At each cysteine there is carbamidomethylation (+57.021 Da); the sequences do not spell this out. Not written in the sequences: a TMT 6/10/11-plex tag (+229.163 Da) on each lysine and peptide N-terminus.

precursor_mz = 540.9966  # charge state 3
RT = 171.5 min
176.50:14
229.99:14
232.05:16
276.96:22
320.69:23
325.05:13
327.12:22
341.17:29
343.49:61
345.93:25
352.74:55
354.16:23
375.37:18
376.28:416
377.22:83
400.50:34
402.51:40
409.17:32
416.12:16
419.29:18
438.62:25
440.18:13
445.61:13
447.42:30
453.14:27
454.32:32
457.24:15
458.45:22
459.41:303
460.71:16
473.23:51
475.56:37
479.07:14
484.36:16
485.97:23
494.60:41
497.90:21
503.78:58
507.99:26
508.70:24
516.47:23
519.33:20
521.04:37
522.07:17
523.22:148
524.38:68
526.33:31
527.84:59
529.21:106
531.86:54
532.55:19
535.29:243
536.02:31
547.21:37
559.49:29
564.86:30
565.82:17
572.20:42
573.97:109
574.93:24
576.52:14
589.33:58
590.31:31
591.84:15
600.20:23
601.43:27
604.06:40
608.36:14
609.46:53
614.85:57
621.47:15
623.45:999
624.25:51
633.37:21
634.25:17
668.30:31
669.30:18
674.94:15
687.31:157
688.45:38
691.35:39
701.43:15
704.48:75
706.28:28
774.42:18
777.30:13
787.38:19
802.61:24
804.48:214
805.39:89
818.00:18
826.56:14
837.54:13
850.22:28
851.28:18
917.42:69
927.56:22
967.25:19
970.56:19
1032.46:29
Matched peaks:
* 376.28 = y1 +K
* 589.33 = y3 +NV
* 704.48 = y4 +D
* 547.21 = b3 +GFL
* 691.35 = b5 +SG
* 804.48 = b6 +L
* 459.41 = b7^2 +L
* 1032.46 = b8 +D
* 573.97 = b9^2 +N
* 623.45 = b10^2 +V
* 687.31 = y4-NH3
* 519.33 = a3
* 535.29 = prec-H2O^3
* 377.22 = y1 isotope
* 688.45 = y4-NH3 isotope
* 805.39 = b6 isotope
Candidate: GFLSGLLDNVK (0.99)
Chemical formula: C69[13C]8H127N15[15N]2O20
Calculated mass: 1619.9652 Da
Explained intensity: 54%
Backbone bonds with an ion: 7 of 10
Observed mass: 1619.968 Da
Stretches of unproven order: G1-L3, S4-G5

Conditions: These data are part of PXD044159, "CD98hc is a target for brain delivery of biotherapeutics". Sampled organism(s): Homo sapiens. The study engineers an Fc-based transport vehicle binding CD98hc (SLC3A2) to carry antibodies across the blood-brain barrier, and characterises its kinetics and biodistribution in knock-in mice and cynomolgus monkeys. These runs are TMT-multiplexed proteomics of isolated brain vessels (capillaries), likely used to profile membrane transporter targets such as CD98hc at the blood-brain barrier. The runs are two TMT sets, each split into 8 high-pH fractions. Proteins were cut into peptides with trypsin. MS2 spectra: CID, acquired on Orbitrap Fusion. The fragment scans are low resolution (about ±0.5 m/z).